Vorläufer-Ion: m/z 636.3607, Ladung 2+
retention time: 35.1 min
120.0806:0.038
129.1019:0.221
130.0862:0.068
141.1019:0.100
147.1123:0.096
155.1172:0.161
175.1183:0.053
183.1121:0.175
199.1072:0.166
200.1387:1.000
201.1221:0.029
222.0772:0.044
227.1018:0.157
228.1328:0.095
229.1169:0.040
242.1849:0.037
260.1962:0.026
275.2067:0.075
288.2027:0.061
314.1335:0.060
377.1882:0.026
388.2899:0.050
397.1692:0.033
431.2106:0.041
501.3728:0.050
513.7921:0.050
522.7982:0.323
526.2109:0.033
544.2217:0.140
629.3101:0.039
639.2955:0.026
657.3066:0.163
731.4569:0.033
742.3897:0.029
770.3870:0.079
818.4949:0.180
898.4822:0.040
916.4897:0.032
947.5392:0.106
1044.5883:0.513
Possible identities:
- NIPESTEILKK, confident
Modifications: none
Chemical formula: C56H98N14O19
Monoisotopic mass: 1270.7133 Da
Precursor error: -5.0 ppm
Matched intensity: 77%
Cleavages seen: 8 of 10
Peaks accounted for: 129.1019: y1-H2O, 130.0862: y1-NH3, 147.1123: y1, 199.1072: int. PE-CO, 200.1387: a2, 227.1018: int. PE, 228.1328: b2, 242.1849: int. LK, 275.2067: y2, 314.1335: int. PES, 388.2899: y3, 431.2106: int. STEI, 501.3728: y4, 513.7921: y9-H2O(2+), 522.7982: y9(2+), 544.2217: int. PESTE, 657.3066: int. PESTEI, 731.4569: y6, 818.4949: y7, 947.5392: y8, 1044.5883: y9

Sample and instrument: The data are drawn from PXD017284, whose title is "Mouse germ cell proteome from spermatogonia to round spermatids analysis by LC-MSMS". The sample under study is from Mus musculus. The sample: material: male germ cells; fraction: fraction 2. The proteins were cleaved with trypsin. Instrument = Q Exactive HF; fragmentation = HCD.